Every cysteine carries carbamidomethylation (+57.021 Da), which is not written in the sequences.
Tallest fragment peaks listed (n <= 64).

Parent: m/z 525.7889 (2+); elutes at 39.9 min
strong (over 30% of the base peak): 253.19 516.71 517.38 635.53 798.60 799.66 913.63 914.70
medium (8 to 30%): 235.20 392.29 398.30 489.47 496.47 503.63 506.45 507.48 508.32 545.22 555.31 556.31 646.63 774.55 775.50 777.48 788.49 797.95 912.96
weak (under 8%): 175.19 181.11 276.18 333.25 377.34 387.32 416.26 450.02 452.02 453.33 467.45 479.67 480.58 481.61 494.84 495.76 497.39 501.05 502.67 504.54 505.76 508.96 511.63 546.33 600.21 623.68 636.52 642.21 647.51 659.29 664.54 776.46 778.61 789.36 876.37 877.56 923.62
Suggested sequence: HDYELIVR[Label:13C(6)] - 98%
Modifications: a heavy SILAC label on R8
Chemical formula: C41[13C]6H73N13O14
Theoretical neutral mass: 1049.5601 Da
Explained intensity: 55%
From protein: Vacuolar segregation protein 7 (VAC7, P53950)
Position in protein: 1129-1136
Precursor neutral mass: 1049.563 Da
Peak labels:
181.11: y1
235.20: b2-H2O
253.19: b2
398.30: b3-H2O
416.26: b3
489.47: y4-NH3
506.45: y4
516.71: precursor-H2O²⁺
545.22: b4
546.33: b4 iso1
635.53: y5
636.52: y5 iso1
798.60: y6
799.66: y6 iso1
913.63: y7
914.70: y7 iso1

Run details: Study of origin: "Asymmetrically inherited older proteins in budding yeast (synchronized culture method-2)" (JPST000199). The sample was prepared from Saccharomyces cerevisiae. Experimental condition: run type: fraction series; material: mother cells; time: one synchronized cell cycle from virgin G1 cells; fraction: 6. Proteolytic enzyme: trypsin. The mass spectrometer used for acquisition was LTQ Orbitrap. Fragment tolerance: 0.5 m/z.